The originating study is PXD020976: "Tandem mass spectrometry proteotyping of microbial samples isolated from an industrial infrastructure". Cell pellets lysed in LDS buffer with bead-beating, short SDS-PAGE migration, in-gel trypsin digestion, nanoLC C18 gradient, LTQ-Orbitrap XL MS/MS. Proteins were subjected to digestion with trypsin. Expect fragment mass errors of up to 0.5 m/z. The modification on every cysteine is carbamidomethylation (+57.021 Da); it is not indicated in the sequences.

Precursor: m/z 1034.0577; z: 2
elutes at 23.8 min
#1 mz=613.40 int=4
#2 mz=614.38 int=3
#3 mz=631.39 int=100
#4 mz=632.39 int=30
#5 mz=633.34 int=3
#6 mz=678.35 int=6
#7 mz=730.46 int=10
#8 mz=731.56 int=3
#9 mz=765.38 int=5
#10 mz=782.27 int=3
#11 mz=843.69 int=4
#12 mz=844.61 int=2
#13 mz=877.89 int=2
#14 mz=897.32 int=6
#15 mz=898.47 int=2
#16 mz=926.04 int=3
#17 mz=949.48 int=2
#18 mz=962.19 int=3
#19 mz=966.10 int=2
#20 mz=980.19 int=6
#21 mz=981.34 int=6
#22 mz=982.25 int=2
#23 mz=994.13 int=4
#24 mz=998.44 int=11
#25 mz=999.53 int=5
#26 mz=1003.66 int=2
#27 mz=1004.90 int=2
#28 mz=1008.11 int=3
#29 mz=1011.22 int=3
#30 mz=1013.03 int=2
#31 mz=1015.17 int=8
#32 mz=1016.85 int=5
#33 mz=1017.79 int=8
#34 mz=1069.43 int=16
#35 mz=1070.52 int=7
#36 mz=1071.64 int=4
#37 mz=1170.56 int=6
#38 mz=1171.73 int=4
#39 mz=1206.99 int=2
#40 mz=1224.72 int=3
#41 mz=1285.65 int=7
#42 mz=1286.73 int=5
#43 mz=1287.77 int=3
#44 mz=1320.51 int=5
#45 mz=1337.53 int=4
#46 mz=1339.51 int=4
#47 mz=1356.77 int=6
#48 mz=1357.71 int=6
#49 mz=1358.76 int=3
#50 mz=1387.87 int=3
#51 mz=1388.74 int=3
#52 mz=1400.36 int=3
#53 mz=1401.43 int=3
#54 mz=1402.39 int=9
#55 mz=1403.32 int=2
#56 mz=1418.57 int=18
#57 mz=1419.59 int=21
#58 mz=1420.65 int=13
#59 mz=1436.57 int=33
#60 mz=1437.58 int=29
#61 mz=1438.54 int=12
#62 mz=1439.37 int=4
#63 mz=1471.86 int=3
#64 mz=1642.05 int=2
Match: ISIIGNLADTPELVPTNSGR (90%)
Mods: none | Cleavages seen: 7 of 19 | From protein: Single-strand DNA-binding protein (LEL_04568, A0A168HGM6) | Residues: 32-51 | Order not fixed by the main ion series: I1-L7, P11-E12, P15-R20
Fragment matches:
#1 mz=613.40 int=4 (?)
#2 mz=614.38 int=3 (?)
#3 mz=631.39 int=100 (y6)
#4 mz=632.39 int=30 (y6 iso1)
#5 mz=633.34 int=3 (?)
#6 mz=678.35 int=6 (?)
#7 mz=730.46 int=10 (y7)
#8 mz=731.56 int=3 (y7 iso1)
#9 mz=765.38 int=5 (b8-NH3)
#10 mz=782.27 int=3 (?)
#11 mz=843.69 int=4 (?)
#12 mz=844.61 int=2 (?)
#13 mz=877.89 int=2 (?)
#14 mz=897.32 int=6 (b9)
#15 mz=898.47 int=2 (b9 iso1)
#16 mz=926.04 int=3 (?)
#17 mz=949.48 int=2 (?)
#18 mz=962.19 int=3 (?)
#19 mz=966.10 int=2 (?)
#20 mz=980.19 int=6 (?)
#21 mz=981.34 int=6 (?)
#22 mz=982.25 int=2 (?)
#23 mz=994.13 int=4 (?)
#24 mz=998.44 int=11 (b10)
#25 mz=999.53 int=5 (b10 iso1)
#26 mz=1003.66 int=2 (?)
#27 mz=1004.90 int=2 (?)
#28 mz=1008.11 int=3 (?)
#29 mz=1011.22 int=3 (?)
#30 mz=1013.03 int=2 (?)
#31 mz=1015.17 int=8 (?)
#32 mz=1016.85 int=5 (?)
#33 mz=1017.79 int=8 (?)
#34 mz=1069.43 int=16 (y10)
#35 mz=1070.52 int=7 (y10 iso1)
#36 mz=1071.64 int=4 (?)
#37 mz=1170.56 int=6 (y11)
#38 mz=1171.73 int=4 (y11 iso1)
#39 mz=1206.99 int=2 (?)
#40 mz=1224.72 int=3 (b12)
#41 mz=1285.65 int=7 (y12)
#42 mz=1286.73 int=5 (y12 iso1)
#43 mz=1287.77 int=3 (?)
#44 mz=1320.51 int=5 (?)
#45 mz=1337.53 int=4 (?)
#46 mz=1339.51 int=4 (y13-NH3)
#47 mz=1356.77 int=6 (y13)
#48 mz=1357.71 int=6 (?)
#49 mz=1358.76 int=3 (?)
#50 mz=1387.87 int=3 (?)
#51 mz=1388.74 int=3 (?)
#52 mz=1400.36 int=3 (?)
#53 mz=1401.43 int=3 (?)
#54 mz=1402.39 int=9 (?)
#55 mz=1403.32 int=2 (?)
#56 mz=1418.57 int=18 (b14-H2O)
#57 mz=1419.59 int=21 (b14-NH3)
#58 mz=1420.65 int=13 (b14-NH3 iso1)
#59 mz=1436.57 int=33 (b14)
#60 mz=1437.58 int=29 (b14 iso1)
#61 mz=1438.54 int=12 (?)
#62 mz=1439.37 int=4 (?)
#63 mz=1471.86 int=3 (?)
#64 mz=1642.05 int=2 (?)